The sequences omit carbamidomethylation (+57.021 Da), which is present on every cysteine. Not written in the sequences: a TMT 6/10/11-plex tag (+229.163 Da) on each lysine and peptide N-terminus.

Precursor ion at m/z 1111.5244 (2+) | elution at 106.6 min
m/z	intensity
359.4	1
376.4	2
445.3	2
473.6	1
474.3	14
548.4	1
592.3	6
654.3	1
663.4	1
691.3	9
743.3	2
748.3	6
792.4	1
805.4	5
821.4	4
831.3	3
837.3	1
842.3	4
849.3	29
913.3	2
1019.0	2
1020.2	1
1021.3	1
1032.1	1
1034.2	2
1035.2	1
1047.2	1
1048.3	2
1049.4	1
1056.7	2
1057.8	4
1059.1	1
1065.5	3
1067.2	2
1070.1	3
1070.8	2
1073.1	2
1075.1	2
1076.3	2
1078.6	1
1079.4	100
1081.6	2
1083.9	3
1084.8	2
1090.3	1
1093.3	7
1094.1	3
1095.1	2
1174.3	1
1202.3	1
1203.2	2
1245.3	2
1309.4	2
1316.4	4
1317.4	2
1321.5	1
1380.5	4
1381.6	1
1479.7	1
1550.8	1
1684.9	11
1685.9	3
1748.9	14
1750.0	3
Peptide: EDPTAVACTFSCM(ox)MK
Estimated confidence: 45%
Alternatives: EDPTAVACTFSCMM(ox)K - 40%
Species: Homo sapiens
Measured neutral mass: 2221.034 Da
Matched peaks (best match):
b2 474.3
b5 743.3
b6 842.3
b7 913.3
y6 1048.3
y6 isotope 1049.4
y9 1380.5
y9 isotope 1381.6
y13 1748.9
y13 isotope 1750.0

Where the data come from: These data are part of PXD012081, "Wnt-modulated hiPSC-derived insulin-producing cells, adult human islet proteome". Sample species: Homo sapiens. Recorded for this sample: run type: fraction series; material: hiPSC-derived pancreatic endocrine cells and adult pancreatic islets (mixed in TMT pool); extract: basic pH reversed-phase peptide fraction. Proteolytic enzyme: trypsin. Fragmentation by CID; spectra measured on Orbitrap Fusion. Expect fragment mass errors of up to 0.5 m/z.